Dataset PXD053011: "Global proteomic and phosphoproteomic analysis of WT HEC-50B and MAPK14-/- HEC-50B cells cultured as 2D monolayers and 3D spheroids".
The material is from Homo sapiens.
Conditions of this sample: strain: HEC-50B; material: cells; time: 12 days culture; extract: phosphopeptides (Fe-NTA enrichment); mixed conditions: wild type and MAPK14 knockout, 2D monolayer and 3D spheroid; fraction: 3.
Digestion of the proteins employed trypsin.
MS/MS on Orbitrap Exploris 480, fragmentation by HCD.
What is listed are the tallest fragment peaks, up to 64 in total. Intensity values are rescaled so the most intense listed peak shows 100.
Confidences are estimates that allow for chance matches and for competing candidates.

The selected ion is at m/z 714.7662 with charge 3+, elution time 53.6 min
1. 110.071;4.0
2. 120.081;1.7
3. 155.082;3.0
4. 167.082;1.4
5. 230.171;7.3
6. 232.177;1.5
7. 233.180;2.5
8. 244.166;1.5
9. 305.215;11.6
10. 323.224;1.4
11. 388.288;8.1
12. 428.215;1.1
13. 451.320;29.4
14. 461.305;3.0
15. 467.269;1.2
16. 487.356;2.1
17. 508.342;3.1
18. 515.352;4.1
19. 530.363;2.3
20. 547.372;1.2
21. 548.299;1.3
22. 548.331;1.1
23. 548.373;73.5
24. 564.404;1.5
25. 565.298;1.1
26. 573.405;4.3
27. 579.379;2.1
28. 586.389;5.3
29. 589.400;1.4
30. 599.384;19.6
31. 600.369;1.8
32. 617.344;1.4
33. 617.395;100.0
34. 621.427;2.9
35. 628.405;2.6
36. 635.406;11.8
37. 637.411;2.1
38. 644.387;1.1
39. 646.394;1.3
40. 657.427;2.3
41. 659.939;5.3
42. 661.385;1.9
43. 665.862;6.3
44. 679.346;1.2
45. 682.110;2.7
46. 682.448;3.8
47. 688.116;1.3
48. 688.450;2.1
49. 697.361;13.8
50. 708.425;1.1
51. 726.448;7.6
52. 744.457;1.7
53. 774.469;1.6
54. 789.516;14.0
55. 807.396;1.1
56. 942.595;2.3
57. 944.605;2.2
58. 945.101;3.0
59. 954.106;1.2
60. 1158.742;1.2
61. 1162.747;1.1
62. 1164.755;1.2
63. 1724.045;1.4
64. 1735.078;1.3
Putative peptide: [TMTpro]-PLAAS[Phospho]PK[TMTpro]PAGLK[TMTpro] (very high)
Modifications: a TMTpro tag on the N-terminus, phosphorylation on S5, a TMTpro tag on K7 and a TMTpro tag on K12
Calculated mass: 2141.2795 Da
Precursor error: -1.3 ppm
Share of listed intensity explained: 23%
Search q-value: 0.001
Observed mass: 2141.277 Da
Interpreted peaks:
1. 110.071;4.0 = unassigned
2. 120.081;1.7 = unassigned
3. 155.082;3.0 = unassigned
4. 167.082;1.4 = unassigned
5. 230.171;7.3 = unassigned
6. 232.177;1.5 = unassigned
7. 233.180;2.5 = unassigned
8. 244.166;1.5 = unassigned
9. 305.215;11.6 = tag ion
10. 323.224;1.4 = unassigned
11. 388.288;8.1 = unassigned
12. 428.215;1.1 = unassigned
13. 451.320;29.4 = y1
14. 461.305;3.0 = unassigned
15. 467.269;1.2 = unassigned
16. 487.356;2.1 = a2
17. 508.342;3.1 = unassigned
18. 515.352;4.1 = b2
19. 530.363;2.3 = unassigned
20. 547.372;1.2 = unassigned
21. 548.299;1.3 = unassigned
22. 548.331;1.1 = unassigned
23. 548.373;73.5 = unassigned
24. 564.404;1.5 = y2
25. 565.298;1.1 = unassigned
26. 573.405;4.3 = unassigned
27. 579.379;2.1 = unassigned
28. 586.389;5.3 = b3
29. 589.400;1.4 = unassigned
30. 599.384;19.6 = unassigned
31. 600.369;1.8 = unassigned
32. 617.344;1.4 = unassigned
33. 617.395;100.0 = unassigned
34. 621.427;2.9 = y3
35. 628.405;2.6 = b7-98^2+
36. 635.406;11.8 = unassigned
37. 637.411;2.1 = unassigned
38. 644.387;1.1 = unassigned
39. 646.394;1.3 = unassigned
40. 657.427;2.3 = b4
41. 659.939;5.3 = y7^2+
42. 661.385;1.9 = unassigned
43. 665.862;6.3 = unassigned
44. 679.346;1.2 = unassigned
45. 682.110;2.7 = precursor-98^3+
46. 682.448;3.8 = precursor-98^3+ isotope
47. 688.116;1.3 = unassigned
48. 688.450;2.1 = unassigned
49. 697.361;13.8 = unassigned
50. 708.425;1.1 = unassigned
51. 726.448;7.6 = b5-98
52. 744.457;1.7 = unassigned
53. 774.469;1.6 = unassigned
54. 789.516;14.0 = y5
55. 807.396;1.1 = unassigned
56. 942.595;2.3 = unassigned
57. 944.605;2.2 = unassigned
58. 945.101;3.0 = unassigned
59. 954.106;1.2 = unassigned
60. 1158.742;1.2 = unassigned
61. 1162.747;1.1 = unassigned
62. 1164.755;1.2 = unassigned
63. 1724.045;1.4 = unassigned
64. 1735.078;1.3 = unassigned